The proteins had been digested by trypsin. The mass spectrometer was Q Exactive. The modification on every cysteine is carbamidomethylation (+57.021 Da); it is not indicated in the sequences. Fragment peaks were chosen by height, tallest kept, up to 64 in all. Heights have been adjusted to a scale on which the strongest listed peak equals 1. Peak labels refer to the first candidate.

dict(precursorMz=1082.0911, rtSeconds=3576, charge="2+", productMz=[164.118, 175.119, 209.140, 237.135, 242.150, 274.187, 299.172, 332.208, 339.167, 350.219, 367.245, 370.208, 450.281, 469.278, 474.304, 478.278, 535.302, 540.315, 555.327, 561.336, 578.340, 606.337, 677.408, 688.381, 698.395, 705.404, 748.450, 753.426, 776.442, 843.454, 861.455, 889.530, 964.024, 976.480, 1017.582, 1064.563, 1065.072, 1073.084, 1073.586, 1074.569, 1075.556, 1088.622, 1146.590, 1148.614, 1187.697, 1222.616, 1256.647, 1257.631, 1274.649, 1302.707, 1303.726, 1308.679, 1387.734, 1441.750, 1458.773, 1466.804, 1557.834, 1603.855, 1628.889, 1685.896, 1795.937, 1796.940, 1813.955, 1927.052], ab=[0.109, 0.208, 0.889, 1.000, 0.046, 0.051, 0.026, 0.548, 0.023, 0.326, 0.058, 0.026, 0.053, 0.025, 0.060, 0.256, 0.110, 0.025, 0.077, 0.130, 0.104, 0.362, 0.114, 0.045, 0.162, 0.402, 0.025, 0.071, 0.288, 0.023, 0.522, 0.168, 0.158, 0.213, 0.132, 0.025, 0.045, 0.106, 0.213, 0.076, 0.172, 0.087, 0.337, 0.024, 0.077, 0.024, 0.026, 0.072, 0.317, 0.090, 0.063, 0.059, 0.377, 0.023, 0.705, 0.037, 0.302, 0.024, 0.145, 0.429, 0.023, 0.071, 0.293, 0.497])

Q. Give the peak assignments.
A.
m/z 175.12: y_1 +R
m/z 274.19: y_2 +V
m/z 474.30: y_4 +SL
m/z 561.34: y_5 +S
m/z 698.40: y_6 +H
m/z 861.46: y_7 +Y
m/z 976.48: y_8 +D
m/z 1075.56: y_9 +V
m/z 1146.59: y_10 +A
m/z 1274.65: y_11 +Q
m/z 1387.73: y_12 +L
m/z 1458.77: y_13 +A
m/z 1557.83: y_14 +V
m/z 1628.89: y_15 +A
m/z 1685.90: y_16 +G
m/z 843.45: y_16^2+
m/z 1813.96: y_17 +Q
m/z 1927.05: y_18 +L
m/z 964.02: y_18^2+
m/z 237.14: b_2 +HV
m/z 350.22: b_3 +L
m/z 478.28: b_4 +Q
m/z 535.30: b_5 +G
m/z 606.34: b_6 +A
m/z 705.40: b_7 +V
m/z 776.44: b_8 +A
m/z 889.53: b_9 +L
m/z 1017.58: b_10 +Q
m/z 1088.62: b_11 +A
m/z 1187.70: b_12 +V
m/z 1302.71: b_13 +D
m/z 1256.65: y_11-H2O
m/z 1257.63: y_11-NH3
m/z 1441.75: y_13-NH3
m/z 1795.94: y_17-H2O
m/z 1796.94: y_17-NH3
m/z 332.21: b_3-H2O
m/z 688.38: b_7-NH3
m/z 209.14: a_2
m/z 450.28: a_4
m/z 578.34: a_6
m/z 677.41: a_7
m/z 748.45: a_8
m/z 1073.08: prec-H2O^2+
m/z 242.15: internal-LQ
m/z 299.17: internal-LQG
m/z 370.21: internal-LQGA
m/z 1073.59: prec-H2O^2+ isotope

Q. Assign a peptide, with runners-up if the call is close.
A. HVLQGAVALQAVDYHSSLVR
Match confidence: 0.99
Runners-up: nothing close

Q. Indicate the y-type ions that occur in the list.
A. y1, y2, y4, y5, y6, y7, y8, y9, y10, y11, y12, y13, y14, y15, y16, y17 and y18.

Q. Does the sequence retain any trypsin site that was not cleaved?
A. None present.

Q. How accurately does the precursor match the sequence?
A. Calculated m/z: 1082.0871; error: +3.7 ppm.

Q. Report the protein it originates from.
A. Porin (MXAN_5855, Q1D031), residues 147 to 166.